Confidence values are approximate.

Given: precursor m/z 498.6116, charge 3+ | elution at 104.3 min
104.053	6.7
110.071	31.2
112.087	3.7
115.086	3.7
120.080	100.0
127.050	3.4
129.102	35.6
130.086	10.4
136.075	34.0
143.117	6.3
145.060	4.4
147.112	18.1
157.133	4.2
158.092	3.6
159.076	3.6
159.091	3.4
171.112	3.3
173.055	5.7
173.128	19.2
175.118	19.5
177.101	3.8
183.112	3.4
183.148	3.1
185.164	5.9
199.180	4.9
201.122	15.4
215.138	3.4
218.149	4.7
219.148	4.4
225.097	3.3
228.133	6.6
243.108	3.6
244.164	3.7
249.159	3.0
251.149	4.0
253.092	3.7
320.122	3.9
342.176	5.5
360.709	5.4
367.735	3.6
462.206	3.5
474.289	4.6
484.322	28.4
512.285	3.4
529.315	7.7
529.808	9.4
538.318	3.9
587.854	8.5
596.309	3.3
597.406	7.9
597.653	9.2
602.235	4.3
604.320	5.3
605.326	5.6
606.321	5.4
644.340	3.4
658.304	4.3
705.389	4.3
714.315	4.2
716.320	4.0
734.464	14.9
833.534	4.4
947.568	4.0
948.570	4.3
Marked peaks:
- y1, 175.118
- y4, 484.322
- y5, 597.406
- y6, 734.464
- y6²⁺, 367.735
- y7, 833.534
- y8, 947.568
- y8²⁺, 474.289
- y9²⁺, 538.318
- y10²⁺, 587.854
- b2, 173.055
- b3, 320.122
- y1-NH3, 158.092
- y9-NH3²⁺, 529.808
- a2, 145.060
- internal VQ, 228.133
- internal QN, 243.108
- internal HI, 251.149
- internal VQN, 342.176
- immonium H, 110.071
- immonium R-NH3, 112.087
- immonium F, 120.080
- y8 isotope, 948.570
What it could be:
1) DGFVQNVHIPIVR: 0.99
PTMs: none
Elemental formula: C68H108N20O18
Calculated monoisotopic mass: 1492.8150 Da
Precursor error: -1.4 ppm
Matched intensity: 50%
Backbone bonds with an ion: 9 of 12
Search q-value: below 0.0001
Protein match: Cleavage and polyadenylation specificity factor subunit 1 (CPSF1, A0A671UN50)
Protein positions: 130-142
Organism: Sparus aurata
Observed mass: 1492.813 Da
Residues whose order the peaks leave open: D1-G2, P10-V12

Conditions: The specimen is from Sparus aurata. Experimental condition: material: skin mucus; treatment: hypoxia. Digest: trypsin. Source instrument: Q Exactive.